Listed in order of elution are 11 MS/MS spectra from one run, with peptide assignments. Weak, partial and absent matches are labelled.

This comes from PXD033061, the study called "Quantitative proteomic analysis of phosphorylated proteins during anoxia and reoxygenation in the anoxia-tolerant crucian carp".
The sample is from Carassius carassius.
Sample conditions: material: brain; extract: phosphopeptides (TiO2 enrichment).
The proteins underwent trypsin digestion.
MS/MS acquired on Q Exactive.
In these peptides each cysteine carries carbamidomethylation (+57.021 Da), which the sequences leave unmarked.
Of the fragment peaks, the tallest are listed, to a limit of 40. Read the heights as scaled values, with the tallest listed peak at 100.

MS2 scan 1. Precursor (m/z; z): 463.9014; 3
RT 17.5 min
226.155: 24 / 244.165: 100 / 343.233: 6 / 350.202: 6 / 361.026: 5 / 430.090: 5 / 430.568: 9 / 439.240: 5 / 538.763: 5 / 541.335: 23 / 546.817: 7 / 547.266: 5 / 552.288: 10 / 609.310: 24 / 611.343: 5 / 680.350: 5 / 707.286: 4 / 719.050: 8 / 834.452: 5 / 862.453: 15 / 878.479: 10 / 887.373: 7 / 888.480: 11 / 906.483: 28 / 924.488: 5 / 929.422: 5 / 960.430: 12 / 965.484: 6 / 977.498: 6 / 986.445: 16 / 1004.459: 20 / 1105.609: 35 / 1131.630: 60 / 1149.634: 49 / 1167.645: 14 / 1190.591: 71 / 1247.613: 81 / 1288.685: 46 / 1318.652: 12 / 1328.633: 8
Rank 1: AAGPQRTS(+79.97)PTVPK
Probability correct: 85%
Not ruled out: AAGPQRT(+79.97)SPTVPK, 10%
Elemental formula: C56H97N18O21P
Precursor error: +0.7 ppm
Peak annotations (best match):
226.155: 24 "y2-H2O" / 244.165: 100 "y2" / 343.233: 6 "y3" / 350.202: 6 "unassigned" / 361.026: 5 "unassigned" / 430.090: 5 "unassigned" / 430.568: 9 "unassigned" / 439.240: 5 "internal GPQR" / 538.763: 5 "y9-NH3++" / 541.335: 23 "y5" / 546.817: 7 "y10-H3PO4++" / 547.266: 5 "unassigned" / 552.288: 10 "unassigned" / 609.310: 24 "unassigned" / 611.343: 5 "unassigned" / 680.350: 5 "unassigned" / 707.286: 4 "unassigned" / 719.050: 8 "unassigned" / 834.452: 5 "unassigned" / 862.453: 15 "unassigned" / 878.479: 10 "unassigned" / 887.373: 7 "unassigned" / 888.480: 11 "unassigned" / 906.483: 28 "unassigned" / 924.488: 5 "unassigned" / 929.422: 5 "unassigned" / 960.430: 12 "unassigned" / 965.484: 6 "y8" / 977.498: 6 "unassigned" / 986.445: 16 "unassigned" / 1004.459: 20 "unassigned" / 1105.609: 35 "unassigned" / 1131.630: 60 "unassigned" / 1149.634: 49 "y11-H3PO4" / 1167.645: 14 "unassigned" / 1190.591: 71 "y10" / 1247.613: 81 "y11" / 1288.685: 46 "unassigned" / 1318.652: 12 "y12" / 1328.633: 8 "unassigned"

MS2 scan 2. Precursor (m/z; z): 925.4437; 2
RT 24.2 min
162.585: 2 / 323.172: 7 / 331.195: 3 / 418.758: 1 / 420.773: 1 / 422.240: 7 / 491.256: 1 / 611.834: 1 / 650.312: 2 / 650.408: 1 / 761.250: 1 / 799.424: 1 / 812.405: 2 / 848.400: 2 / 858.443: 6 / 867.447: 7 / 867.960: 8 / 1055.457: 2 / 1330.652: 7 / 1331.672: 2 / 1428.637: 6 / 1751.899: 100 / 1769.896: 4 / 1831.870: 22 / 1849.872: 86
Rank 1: PGPAVSATNVGASSRS(+79.97)PSK
Probability correct: 55%
Not ruled out: PGPAVSATNVGAS(+79.97)SRSPSK, 15%; PGPAVSATNVGASS(+79.97)RSPSK, 15%; something else, 15%
Peak annotations (best match):
162.585: 2 "unassigned" / 323.172: 7 "b4" / 331.195: 3 "y3" / 418.758: 1 "unassigned" / 420.773: 1 "unassigned" / 422.240: 7 "b5" / 491.256: 1 "b6-H2O" / 611.834: 1 "unassigned" / 650.312: 2 "unassigned" / 650.408: 1 "unassigned" / 761.250: 1 "unassigned" / 799.424: 1 "unassigned" / 812.405: 2 "unassigned" / 848.400: 2 "y17++" / 858.443: 6 "y9-H3PO4" / 867.447: 7 "unassigned" / 867.960: 8 "unassigned" / 1055.457: 2 "unassigned" / 1330.652: 7 "y14-H3PO4" / 1331.672: 2 "unassigned" / 1428.637: 6 "y14" / 1751.899: 100 "unassigned" / 1769.896: 4 "unassigned" / 1831.870: 22 "unassigned" / 1849.872: 86 "precursor"

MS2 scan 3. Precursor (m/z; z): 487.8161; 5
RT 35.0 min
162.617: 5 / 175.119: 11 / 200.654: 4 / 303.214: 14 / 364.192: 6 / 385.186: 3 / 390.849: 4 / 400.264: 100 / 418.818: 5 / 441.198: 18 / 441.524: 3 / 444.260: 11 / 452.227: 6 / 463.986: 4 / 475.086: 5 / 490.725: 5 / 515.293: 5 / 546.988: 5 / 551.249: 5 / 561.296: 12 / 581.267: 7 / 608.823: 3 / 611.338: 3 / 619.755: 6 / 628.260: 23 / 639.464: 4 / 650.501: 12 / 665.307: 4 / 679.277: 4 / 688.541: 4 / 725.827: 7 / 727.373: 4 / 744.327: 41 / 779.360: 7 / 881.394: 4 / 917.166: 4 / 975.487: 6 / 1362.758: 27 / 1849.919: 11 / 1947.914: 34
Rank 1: SHM(+15.99)HDLKDVTCDVHYENYR
Probability correct: 90%
Elemental formula: C102H151N31O35S2
Precursor error: +0.4 ppm
Peak annotations:
162.617: 5 "unassigned" / 175.119: 11 "y1" / 200.654: 4 "unassigned" / 303.214: 14 "unassigned" / 364.192: 6 "unassigned" / 385.186: 3 "unassigned" / 390.849: 4 "unassigned" / 400.264: 100 "unassigned" / 418.818: 5 "unassigned" / 441.198: 18 "y6++" / 441.524: 3 "unassigned" / 444.260: 11 "unassigned" / 452.227: 6 "y3" / 463.986: 4 "unassigned" / 475.086: 5 "unassigned" / 490.725: 5 "b8++" / 515.293: 5 "unassigned" / 546.988: 5 "unassigned" / 551.249: 5 "unassigned" / 561.296: 12 "unassigned" / 581.267: 7 "y4" / 608.823: 3 "unassigned" / 611.338: 3 "unassigned" / 619.755: 6 "y9-NH3++" / 628.260: 23 "y9++" / 639.464: 4 "unassigned" / 650.501: 12 "unassigned" / 665.307: 4 "unassigned" / 679.277: 4 "unassigned" / 688.541: 4 "unassigned" / 725.827: 7 "unassigned" / 727.373: 4 "unassigned" / 744.327: 41 "y5" / 779.360: 7 "unassigned" / 881.394: 4 "y6" / 917.166: 4 "unassigned" / 975.487: 6 "unassigned" / 1362.758: 27 "unassigned" / 1849.919: 11 "unassigned" / 1947.914: 34 "unassigned"

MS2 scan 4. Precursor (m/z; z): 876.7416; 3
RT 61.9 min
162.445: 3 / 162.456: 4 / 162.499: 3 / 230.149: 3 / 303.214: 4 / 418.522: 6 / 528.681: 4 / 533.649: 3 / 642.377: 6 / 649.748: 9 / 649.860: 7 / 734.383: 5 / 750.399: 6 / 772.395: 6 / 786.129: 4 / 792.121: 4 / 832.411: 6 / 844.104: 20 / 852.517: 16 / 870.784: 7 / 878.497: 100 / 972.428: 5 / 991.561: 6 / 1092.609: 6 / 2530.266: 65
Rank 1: S(+79.97)EDSEDKQYVGFATLPNQVHRK
Probability correct: 30%
Not ruled out: SEDS(+79.97)EDKQYVGFATLPNQVHRK, 15%; SEDSEDKQY(+79.97)VGFATLPNQVHRK, 10%; something else, 45%
Peak annotations (best match):
162.445: 3 "unassigned" / 162.456: 4 "unassigned" / 162.499: 3 "unassigned" / 230.149: 3 "unassigned" / 303.214: 4 "y2" / 418.522: 6 "unassigned" / 528.681: 4 "unassigned" / 533.649: 3 "unassigned" / 642.377: 6 "unassigned" / 649.748: 9 "unassigned" / 649.860: 7 "unassigned" / 734.383: 5 "unassigned" / 750.399: 6 "unassigned" / 772.395: 6 "unassigned" / 786.129: 4 "unassigned" / 792.121: 4 "unassigned" / 832.411: 6 "unassigned" / 844.104: 20 "unassigned" / 852.517: 16 "unassigned" / 870.784: 7 "unassigned" / 878.497: 100 "y7" / 972.428: 5 "unassigned" / 991.561: 6 "y8" / 1092.609: 6 "y9" / 2530.266: 65 "unassigned"

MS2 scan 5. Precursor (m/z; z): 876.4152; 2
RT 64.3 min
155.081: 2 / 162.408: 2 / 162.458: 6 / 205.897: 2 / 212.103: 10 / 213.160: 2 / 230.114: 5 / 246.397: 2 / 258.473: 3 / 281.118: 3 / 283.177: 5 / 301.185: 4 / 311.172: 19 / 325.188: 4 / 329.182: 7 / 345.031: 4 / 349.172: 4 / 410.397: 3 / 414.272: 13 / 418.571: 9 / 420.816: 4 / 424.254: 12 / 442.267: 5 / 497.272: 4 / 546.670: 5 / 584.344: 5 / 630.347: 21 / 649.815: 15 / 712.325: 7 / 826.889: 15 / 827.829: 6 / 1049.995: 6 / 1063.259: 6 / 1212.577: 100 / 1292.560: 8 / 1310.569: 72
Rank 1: GATVLPSSQS(+79.97)NPAIDSK
Probability correct: 40%
Not ruled out: GATVLPSS(+79.97)QSNPAIDSK, 35%; GATVLPS(+79.97)SQSNPAIDSK, 10%
Peak annotations (best match):
155.081: 2 "unassigned" / 162.408: 2 "unassigned" / 162.458: 6 "unassigned" / 205.897: 2 "unassigned" / 212.103: 10 "b3-H2O" / 213.160: 2 "internal VL" / 230.114: 5 "b3" / 246.397: 2 "unassigned" / 258.473: 3 "unassigned" / 281.118: 3 "unassigned" / 283.177: 5 "unassigned" / 301.185: 4 "a4" / 311.172: 19 "b4-H2O" / 325.188: 4 "unassigned" / 329.182: 7 "b4" / 345.031: 4 "unassigned" / 349.172: 4 "y3" / 410.397: 3 "unassigned" / 414.272: 13 "a5" / 418.571: 9 "unassigned" / 420.816: 4 "unassigned" / 424.254: 12 "b5-H2O" / 442.267: 5 "b5" / 497.272: 4 "unassigned" / 546.670: 5 "unassigned" / 584.344: 5 "unassigned" / 630.347: 21 "y6" / 649.815: 15 "unassigned" / 712.325: 7 "y13++" / 826.889: 15 "unassigned" / 827.829: 6 "unassigned" / 1049.995: 6 "unassigned" / 1063.259: 6 "unassigned" / 1212.577: 100 "y12-H3PO4" / 1292.560: 8 "y12-H2O" / 1310.569: 72 "y12"

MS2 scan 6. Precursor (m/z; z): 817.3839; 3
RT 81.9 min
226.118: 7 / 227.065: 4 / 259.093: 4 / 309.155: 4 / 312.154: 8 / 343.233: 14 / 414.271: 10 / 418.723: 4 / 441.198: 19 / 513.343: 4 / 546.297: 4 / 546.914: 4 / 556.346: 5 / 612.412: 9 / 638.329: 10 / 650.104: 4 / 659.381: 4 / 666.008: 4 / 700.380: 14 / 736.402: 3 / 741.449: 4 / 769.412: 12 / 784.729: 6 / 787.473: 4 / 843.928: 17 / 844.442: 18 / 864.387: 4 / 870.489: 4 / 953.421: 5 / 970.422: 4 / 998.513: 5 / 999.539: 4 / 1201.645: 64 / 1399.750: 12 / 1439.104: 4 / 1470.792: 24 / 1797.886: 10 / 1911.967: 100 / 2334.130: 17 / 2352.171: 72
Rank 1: (+42.01)-SDLT(+79.97)PQSEAPTPTTDKITQAAR
Probability correct: 45%
Not ruled out: (+42.01)-S(+79.97)DLTPQSEAPTPTTDKITQAAR, 40%
Peak annotations (best match):
226.118: 7 "internal PQ" / 227.065: 4 "b2-H2O" / 259.093: 4 "unassigned" / 309.155: 4 "unassigned" / 312.154: 8 "unassigned" / 343.233: 14 "internal KIT" / 414.271: 10 "unassigned" / 418.723: 4 "unassigned" / 441.198: 19 "b4-H3PO4" / 513.343: 4 "unassigned" / 546.297: 4 "y5" / 546.914: 4 "unassigned" / 556.346: 5 "unassigned" / 612.412: 9 "unassigned" / 638.329: 10 "unassigned" / 650.104: 4 "unassigned" / 659.381: 4 "y6" / 666.008: 4 "unassigned" / 700.380: 14 "y13++" / 736.402: 3 "unassigned" / 741.449: 4 "unassigned" / 769.412: 12 "unassigned" / 784.729: 6 "precursor-H3PO4+++" / 787.473: 4 "y7" / 843.928: 17 "y16++" / 844.442: 18 "unassigned" / 864.387: 4 "unassigned" / 870.489: 4 "unassigned" / 953.421: 5 "b9-H3PO4" / 970.422: 4 "unassigned" / 998.513: 5 "unassigned" / 999.539: 4 "unassigned" / 1201.645: 64 "y11" / 1399.750: 12 "y13" / 1439.104: 4 "unassigned" / 1470.792: 24 "y14" / 1797.886: 10 "y17-NH3" / 1911.967: 100 "y18" / 2334.130: 17 "unassigned" / 2352.171: 72 "unassigned"

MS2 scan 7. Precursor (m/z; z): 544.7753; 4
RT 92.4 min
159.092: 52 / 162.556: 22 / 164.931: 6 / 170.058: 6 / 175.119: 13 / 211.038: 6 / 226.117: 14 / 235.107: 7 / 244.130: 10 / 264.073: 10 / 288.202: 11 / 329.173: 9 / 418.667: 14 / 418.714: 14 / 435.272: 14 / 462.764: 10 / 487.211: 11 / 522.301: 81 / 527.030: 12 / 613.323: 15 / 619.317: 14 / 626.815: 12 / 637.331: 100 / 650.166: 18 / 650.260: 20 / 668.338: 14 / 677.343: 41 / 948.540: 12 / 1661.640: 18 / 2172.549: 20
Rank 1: DKALENDNRPVTWDSFLR
Probability correct: 90%
Elemental formula: C95H146N28O31
Precursor error: +0.6 ppm
Peak annotations:
159.092: 52 "imm. W" / 162.556: 22 "unassigned" / 164.931: 6 "unassigned" / 170.058: 6 "unassigned" / 175.119: 13 "y1" / 211.038: 6 "unassigned" / 226.117: 14 "b2-H2O" / 235.107: 7 "internal SF" / 244.130: 10 "b2" / 264.073: 10 "unassigned" / 288.202: 11 "y2" / 329.173: 9 "unassigned" / 418.667: 14 "unassigned" / 418.714: 14 "unassigned" / 435.272: 14 "y3" / 462.764: 10 "unassigned" / 487.211: 11 "unassigned" / 522.301: 81 "y4" / 527.030: 12 "unassigned" / 613.323: 15 "unassigned" / 619.317: 14 "y5-H2O" / 626.815: 12 "b11++" / 637.331: 100 "y5" / 650.166: 18 "unassigned" / 650.260: 20 "unassigned" / 668.338: 14 "b12-H2O++" / 677.343: 41 "b12++" / 948.540: 12 "unassigned" / 1661.640: 18 "unassigned" / 2172.549: 20 "unassigned"

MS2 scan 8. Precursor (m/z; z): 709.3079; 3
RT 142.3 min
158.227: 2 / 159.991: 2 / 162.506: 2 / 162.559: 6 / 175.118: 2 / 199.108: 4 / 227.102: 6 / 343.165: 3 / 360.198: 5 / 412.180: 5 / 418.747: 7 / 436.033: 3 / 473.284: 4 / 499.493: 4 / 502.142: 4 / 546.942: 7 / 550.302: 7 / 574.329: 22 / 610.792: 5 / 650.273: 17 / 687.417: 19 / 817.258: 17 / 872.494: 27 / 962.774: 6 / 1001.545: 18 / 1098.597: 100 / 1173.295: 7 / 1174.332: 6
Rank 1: DS(+79.97)SDDWEIPEGQITLGQR
Probability correct: 50%
Not ruled out: DSS(+79.97)DDWEIPEGQITLGQR, 45%
Peak annotations (best match):
158.227: 2 "unassigned" / 159.991: 2 "unassigned" / 162.506: 2 "unassigned" / 162.559: 6 "unassigned" / 175.118: 2 "y1" / 199.108: 4 "internal PE-CO" / 227.102: 6 "internal PE" / 343.165: 3 "unassigned" / 360.198: 5 "y3" / 412.180: 5 "internal PEGQ" / 418.747: 7 "unassigned" / 436.033: 3 "unassigned" / 473.284: 4 "y4" / 499.493: 4 "unassigned" / 502.142: 4 "b5-H3PO4" / 546.942: 7 "unassigned" / 550.302: 7 "unassigned" / 574.329: 22 "y5" / 610.792: 5 "unassigned" / 650.273: 17 "unassigned" / 687.417: 19 "y6" / 817.258: 17 "b7-H3PO4" / 872.494: 27 "y8" / 962.774: 6 "unassigned" / 1001.545: 18 "y9" / 1098.597: 100 "y10" / 1173.295: 7 "unassigned" / 1174.332: 6 "unassigned"

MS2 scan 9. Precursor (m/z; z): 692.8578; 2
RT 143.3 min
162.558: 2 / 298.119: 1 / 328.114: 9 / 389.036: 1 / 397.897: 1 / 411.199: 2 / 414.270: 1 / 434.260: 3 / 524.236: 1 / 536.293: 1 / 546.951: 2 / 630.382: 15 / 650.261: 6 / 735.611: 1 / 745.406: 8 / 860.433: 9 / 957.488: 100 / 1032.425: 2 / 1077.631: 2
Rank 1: QWLPDDPVSLSK
Probability correct: 90%
Elemental formula: C63H97N15O20
Precursor error: -1.7 ppm
Peak annotations:
162.558: 2 "unassigned" / 298.119: 1 "b2-NH3" / 328.114: 9 "internal PDD" / 389.036: 1 "unassigned" / 397.897: 1 "unassigned" / 411.199: 2 "b3-NH3" / 414.270: 1 "unassigned" / 434.260: 3 "y4" / 524.236: 1 "internal PDDPV" / 536.293: 1 "unassigned" / 546.951: 2 "unassigned" / 630.382: 15 "y6" / 650.261: 6 "unassigned" / 735.611: 1 "unassigned" / 745.406: 8 "y7" / 860.433: 9 "y8" / 957.488: 100 "y9" / 1032.425: 2 "unassigned" / 1077.631: 2 "unassigned"

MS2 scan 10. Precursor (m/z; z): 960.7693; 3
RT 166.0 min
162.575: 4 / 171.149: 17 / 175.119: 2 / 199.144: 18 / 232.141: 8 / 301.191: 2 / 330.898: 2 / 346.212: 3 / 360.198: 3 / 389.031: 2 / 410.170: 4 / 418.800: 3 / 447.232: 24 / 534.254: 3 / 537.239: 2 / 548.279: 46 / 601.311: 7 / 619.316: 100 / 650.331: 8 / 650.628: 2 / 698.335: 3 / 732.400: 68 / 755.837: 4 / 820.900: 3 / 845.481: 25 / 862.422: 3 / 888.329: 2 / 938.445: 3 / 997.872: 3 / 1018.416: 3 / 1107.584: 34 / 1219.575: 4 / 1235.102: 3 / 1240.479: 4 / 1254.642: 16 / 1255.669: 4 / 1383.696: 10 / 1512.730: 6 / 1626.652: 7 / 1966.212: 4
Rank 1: VVFS(+79.97)SMTS(+79.97)LQKEEFFDLLATSQGR
Probability correct: 20%
Not ruled out: VVFSS(+79.97)MTS(+79.97)LQKEEFFDLLATSQGR, 20%; VVFS(+79.97)S(+79.97)MTSLQKEEFFDLLATSQGR, 20%; VVFS(+79.97)SMT(+79.97)SLQKEEFFDLLATSQGR, 15%; something else, 25%
Peak annotations (best match):
162.575: 4 "unassigned" / 171.149: 17 "a2" / 175.119: 2 "y1" / 199.144: 18 "b2" / 232.141: 8 "y2" / 301.191: 2 "unassigned" / 330.898: 2 "unassigned" / 346.212: 3 "b3" / 360.198: 3 "y3" / 389.031: 2 "unassigned" / 410.170: 4 "internal FFD" / 418.800: 3 "unassigned" / 447.232: 24 "y4" / 534.254: 3 "internal KEEF" / 537.239: 2 "unassigned" / 548.279: 46 "y5" / 601.311: 7 "y6-H2O" / 619.316: 100 "y6" / 650.331: 8 "unassigned" / 650.628: 2 "unassigned" / 698.335: 3 "unassigned" / 732.400: 68 "y7" / 755.837: 4 "unassigned" / 820.900: 3 "unassigned" / 845.481: 25 "y8" / 862.422: 3 "unassigned" / 888.329: 2 "unassigned" / 938.445: 3 "unassigned" / 997.872: 3 "unassigned" / 1018.416: 3 "b16++" / 1107.584: 34 "y10" / 1219.575: 4 "unassigned" / 1235.102: 3 "unassigned" / 1240.479: 4 "b10" / 1254.642: 16 "y11" / 1255.669: 4 "unassigned" / 1383.696: 10 "y12" / 1512.730: 6 "y13" / 1626.652: 7 "b13" / 1966.212: 4 "unassigned"

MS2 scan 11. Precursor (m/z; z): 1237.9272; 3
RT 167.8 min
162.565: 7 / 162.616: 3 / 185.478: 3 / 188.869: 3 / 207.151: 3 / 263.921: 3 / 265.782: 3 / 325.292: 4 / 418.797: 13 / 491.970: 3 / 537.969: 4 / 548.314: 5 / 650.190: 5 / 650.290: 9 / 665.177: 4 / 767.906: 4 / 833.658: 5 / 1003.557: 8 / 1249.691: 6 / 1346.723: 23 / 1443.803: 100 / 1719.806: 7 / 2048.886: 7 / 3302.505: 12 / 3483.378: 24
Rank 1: AGPAQSLS(+79.97)PLVAS(+79.97)PEGEYSGPLPPPGPPLEVLGSQR
Probability correct: 30%
Not ruled out: AGPAQS(+79.97)LSPLVAS(+79.97)PEGEYSGPLPPPGPPLEVLGSQR, 10%; AGPAQSLS(+79.97)PLVASPEGEYS(+79.97)GPLPPPGPPLEVLGSQR, 10%; something else, 50%
Peak annotations (best match):
162.565: 7 "unassigned" / 162.616: 3 "unassigned" / 185.478: 3 "unassigned" / 188.869: 3 "unassigned" / 207.151: 3 "unassigned" / 263.921: 3 "unassigned" / 265.782: 3 "unassigned" / 325.292: 4 "unassigned" / 418.797: 13 "unassigned" / 491.970: 3 "unassigned" / 537.969: 4 "unassigned" / 548.314: 5 "y10++" / 650.190: 5 "unassigned" / 650.290: 9 "unassigned" / 665.177: 4 "unassigned" / 767.906: 4 "unassigned" / 833.658: 5 "unassigned" / 1003.557: 8 "b11-H3PO4" / 1249.691: 6 "y12" / 1346.723: 23 "y13" / 1443.803: 100 "y14" / 1719.806: 7 "unassigned" / 2048.886: 7 "unassigned" / 3302.505: 12 "unassigned" / 3483.378: 24 "unassigned"